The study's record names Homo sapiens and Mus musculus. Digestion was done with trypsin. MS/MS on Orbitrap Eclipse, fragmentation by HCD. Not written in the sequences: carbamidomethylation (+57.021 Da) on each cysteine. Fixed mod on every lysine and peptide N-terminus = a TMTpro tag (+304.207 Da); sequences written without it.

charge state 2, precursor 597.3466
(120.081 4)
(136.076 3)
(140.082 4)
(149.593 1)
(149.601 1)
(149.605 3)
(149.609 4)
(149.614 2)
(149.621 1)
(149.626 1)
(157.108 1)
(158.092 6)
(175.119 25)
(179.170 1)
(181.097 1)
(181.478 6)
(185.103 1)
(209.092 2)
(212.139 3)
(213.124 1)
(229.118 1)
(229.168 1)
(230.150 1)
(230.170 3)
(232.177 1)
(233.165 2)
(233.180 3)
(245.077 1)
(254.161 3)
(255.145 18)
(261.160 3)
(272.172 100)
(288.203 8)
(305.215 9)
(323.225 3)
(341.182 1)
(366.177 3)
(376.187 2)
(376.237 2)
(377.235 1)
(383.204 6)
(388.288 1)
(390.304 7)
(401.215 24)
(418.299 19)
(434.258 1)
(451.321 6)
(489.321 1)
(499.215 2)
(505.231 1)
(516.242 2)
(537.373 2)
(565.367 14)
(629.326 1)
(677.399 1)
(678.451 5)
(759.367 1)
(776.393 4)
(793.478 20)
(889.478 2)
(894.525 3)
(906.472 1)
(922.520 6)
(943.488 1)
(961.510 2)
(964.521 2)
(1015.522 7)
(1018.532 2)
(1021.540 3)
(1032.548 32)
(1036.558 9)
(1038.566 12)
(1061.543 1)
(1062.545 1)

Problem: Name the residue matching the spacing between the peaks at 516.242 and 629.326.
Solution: The gap is 113.084, which matches leucine or isoleucine (L/I), residue mass 113.084.

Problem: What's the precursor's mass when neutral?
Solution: Computed: 1192.679 Da. Method: (m/z − 1.00728) × 2.

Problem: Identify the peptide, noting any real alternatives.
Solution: LFIDEPR - 99%

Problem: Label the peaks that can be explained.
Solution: 272.172 = y2, 175.119 = y1, 401.215 = y3, 793.478 = b4, 418.299 = b1, 255.145 = y2-NH3, 565.367 = b2, 305.215 = cleaved tag, 390.304 = a1, 922.520 = b5, 383.204 = y3-H2O, 158.092 = y1-NH3, 678.451 = b3, 776.393 = y6, 120.081 = imm. F, 254.161 = y2-H2O, 261.160 = FI internal, 894.525 = a5, 233.165 = FI-CO internal, 537.373 = a2, 376.187 = FID internal, 516.242 = y4, 499.215 = y4-NH3, 629.326 = y5, 157.108 = y1-H2O, 229.118 = ID internal, 245.077 = DE internal, 759.367 = y6-NH3, 505.231 = FIDE internal